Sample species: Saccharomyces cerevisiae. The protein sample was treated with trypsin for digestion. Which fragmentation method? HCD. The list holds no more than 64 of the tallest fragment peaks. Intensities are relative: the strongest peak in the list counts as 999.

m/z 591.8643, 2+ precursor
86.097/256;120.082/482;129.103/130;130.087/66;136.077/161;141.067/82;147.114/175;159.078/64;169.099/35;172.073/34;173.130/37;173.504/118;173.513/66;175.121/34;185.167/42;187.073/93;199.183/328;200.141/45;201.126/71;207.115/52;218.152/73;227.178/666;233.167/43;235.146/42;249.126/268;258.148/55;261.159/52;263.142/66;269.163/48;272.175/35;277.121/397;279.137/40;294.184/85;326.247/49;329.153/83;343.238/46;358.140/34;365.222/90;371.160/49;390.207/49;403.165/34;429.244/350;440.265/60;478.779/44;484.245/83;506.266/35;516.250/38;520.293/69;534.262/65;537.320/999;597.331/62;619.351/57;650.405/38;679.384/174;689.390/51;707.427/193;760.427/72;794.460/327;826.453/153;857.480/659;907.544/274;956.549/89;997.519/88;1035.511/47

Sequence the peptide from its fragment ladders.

Neutral precursor mass: 1181.714 Da, from m/z 591.8643 at charge 2+.

y series | from C-terminus | start H2O + H+ (19.018):
y1 147.114: +128.096 = K
y2 261.159: +114.045 = N
y? 689.390: +428.231 = a gap, left open
y? 760.427: +71.037 = A
y? 857.480: +97.053 = P
y? 956.549: +99.069 = V
Between the last y ion and the whole peptide (MH+): 226.17 = tentatively L/I + L/I

From the N-terminus, the b series, with one proton (1.007) as its origin:
b2 227.178: +226.171 = tentatively L/I + L/I
b3 326.247: +99.069 = V

So far the sequence reads [gap 226.171]VPA[gap 428.231]NK, with masses in place of the unread parts.

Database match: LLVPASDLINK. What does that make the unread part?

The gap of 226.171 is LL, calculated 226.168.
The gap of 428.231 is SDLI, calculated 428.227.
The peptide's calculated mass is 1181.702 Da.

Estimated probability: 99%
Ion assignments: 227.178 [b2] | 857.480 [y8] | 429.244 [y8^2+] | 199.183 [a2] | 86.097 [Imm-L/I] | 147.114 [y1] | 129.103 [y1-18] | 956.549 [y9] | 484.245 [internal-PASDL] | 760.427 [y7] | 130.087 [y1-17] | 597.331 [internal-PASDLI] | 261.159 [y2] | 689.390 [y6] | 371.160 [internal-PASD] | 326.247 [b3] | 478.779 [y9^2+]